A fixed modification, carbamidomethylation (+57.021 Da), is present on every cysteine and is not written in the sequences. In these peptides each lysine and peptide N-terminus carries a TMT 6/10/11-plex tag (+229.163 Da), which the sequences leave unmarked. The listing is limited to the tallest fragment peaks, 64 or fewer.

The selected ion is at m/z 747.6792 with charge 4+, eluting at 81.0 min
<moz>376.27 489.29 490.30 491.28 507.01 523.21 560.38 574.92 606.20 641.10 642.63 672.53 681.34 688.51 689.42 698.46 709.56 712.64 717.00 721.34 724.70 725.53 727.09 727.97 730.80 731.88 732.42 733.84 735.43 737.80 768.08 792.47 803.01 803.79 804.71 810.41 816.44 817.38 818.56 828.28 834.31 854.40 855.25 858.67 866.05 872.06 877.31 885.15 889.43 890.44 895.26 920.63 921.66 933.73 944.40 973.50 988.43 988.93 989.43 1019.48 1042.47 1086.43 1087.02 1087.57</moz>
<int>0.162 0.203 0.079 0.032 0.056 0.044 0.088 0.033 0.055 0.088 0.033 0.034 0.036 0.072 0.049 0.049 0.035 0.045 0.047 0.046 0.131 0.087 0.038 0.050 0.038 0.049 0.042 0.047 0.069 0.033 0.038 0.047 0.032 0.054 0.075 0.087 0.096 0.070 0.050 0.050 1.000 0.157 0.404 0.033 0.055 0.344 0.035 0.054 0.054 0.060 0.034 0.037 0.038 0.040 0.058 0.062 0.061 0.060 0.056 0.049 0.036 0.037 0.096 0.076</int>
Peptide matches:
1) FSGGNLETLSDKPGNPVQQALK: 0.99
PTMs: only the fixed ones
Elemental formula: C124[13C]12H222N31[15N]3O40
Calculated mass: 2986.6696 Da
Precursor error: +6.0 ppm
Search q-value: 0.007
From protein: Protease 3 (ptrA, Q8X6M8)
Position in protein: 198-219
Taxon: Escherichia coli
Measured neutral mass: 2986.688 Da
Residues the ladder does not order: F1-L9, S10-K12, P13-V17
Fragment ions: y1 at 376.27 | y2 at 489.29 | y2 iso1 at 490.30 | y3 at 560.38 | y10^2+ at 641.10 | y4 at 688.51 | y5 at 816.44 | b12^2+ at 854.40 | y13^2+ at 920.63 | b17^2+ at 1087.02

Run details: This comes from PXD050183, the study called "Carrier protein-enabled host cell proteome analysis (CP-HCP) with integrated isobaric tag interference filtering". The analysed material came from Escherichia coli. The sample was digested using trypsin. Fragmentation was carried out by CID, with Orbitrap Fusion as the instrument. Fragments were measured at unit resolution, so match them within 0.5 m/z.